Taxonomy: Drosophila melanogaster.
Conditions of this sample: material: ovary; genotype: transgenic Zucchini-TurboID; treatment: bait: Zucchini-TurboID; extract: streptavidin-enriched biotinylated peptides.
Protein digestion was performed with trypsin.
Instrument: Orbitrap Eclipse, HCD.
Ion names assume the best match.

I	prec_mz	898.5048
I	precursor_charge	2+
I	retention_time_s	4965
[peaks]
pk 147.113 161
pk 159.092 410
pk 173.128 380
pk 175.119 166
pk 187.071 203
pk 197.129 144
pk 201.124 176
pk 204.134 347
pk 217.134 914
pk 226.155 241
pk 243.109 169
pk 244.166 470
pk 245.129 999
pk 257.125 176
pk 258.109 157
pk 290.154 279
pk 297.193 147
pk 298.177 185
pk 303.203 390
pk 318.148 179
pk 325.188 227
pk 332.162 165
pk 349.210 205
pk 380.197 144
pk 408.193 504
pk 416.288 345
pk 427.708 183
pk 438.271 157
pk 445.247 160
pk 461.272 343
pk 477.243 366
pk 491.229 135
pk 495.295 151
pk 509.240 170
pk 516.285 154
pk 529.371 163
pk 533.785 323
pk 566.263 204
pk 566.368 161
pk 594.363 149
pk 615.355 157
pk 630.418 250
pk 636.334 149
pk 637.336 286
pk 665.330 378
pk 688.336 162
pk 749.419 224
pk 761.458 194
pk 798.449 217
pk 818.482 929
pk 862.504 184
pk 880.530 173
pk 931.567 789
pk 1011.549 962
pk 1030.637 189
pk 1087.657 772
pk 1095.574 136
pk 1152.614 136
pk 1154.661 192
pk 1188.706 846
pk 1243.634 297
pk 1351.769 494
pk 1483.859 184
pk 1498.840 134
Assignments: none made
Call: no confident match
Measured neutral mass: 1794.995 Da